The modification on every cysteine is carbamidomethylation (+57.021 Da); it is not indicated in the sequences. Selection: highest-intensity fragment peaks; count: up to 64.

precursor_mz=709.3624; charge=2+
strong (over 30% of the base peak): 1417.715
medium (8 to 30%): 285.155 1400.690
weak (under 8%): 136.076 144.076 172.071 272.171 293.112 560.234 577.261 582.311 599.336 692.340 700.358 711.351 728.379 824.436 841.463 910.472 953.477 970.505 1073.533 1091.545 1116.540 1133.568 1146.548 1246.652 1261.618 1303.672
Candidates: {"NGLYEIENGRPR": "secure, 99%"}
Elemental formula: C60H96N20O20
Theoretical neutral mass: 1416.7110 Da
Explained intensity: 88%
Cleavages seen: 8 of 11
Measured neutral mass: 1416.710 Da
Stretches of unproven order: N8-R10, P11-R12
Annotation: p at 1417.715, b_3 at 285.155, y_9 at 1133.568, b_2 at 172.071, y_7 at 841.463, y_9-NH3 at 1116.540, y_2 at 272.171, y_8-NH3 at 953.477, y_6-NH3 at 711.351, y_7-NH3 at 824.436, y_11 at 1303.672, y_5 at 599.336, y_8 at 970.505, y_10 at 1246.652, y_6 at 728.379, y_5-NH3 at 582.311, Y immonium at 136.076, b_10 at 1146.548, p-H2O^2 at 700.358, a_2 at 144.076, b_5 at 577.261, b_5-NH3 at 560.234

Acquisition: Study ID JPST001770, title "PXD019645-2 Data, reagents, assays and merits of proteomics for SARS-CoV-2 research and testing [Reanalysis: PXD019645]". Protein cleavage by trypsin. Acquisition was done on Orbitrap Fusion Lumos.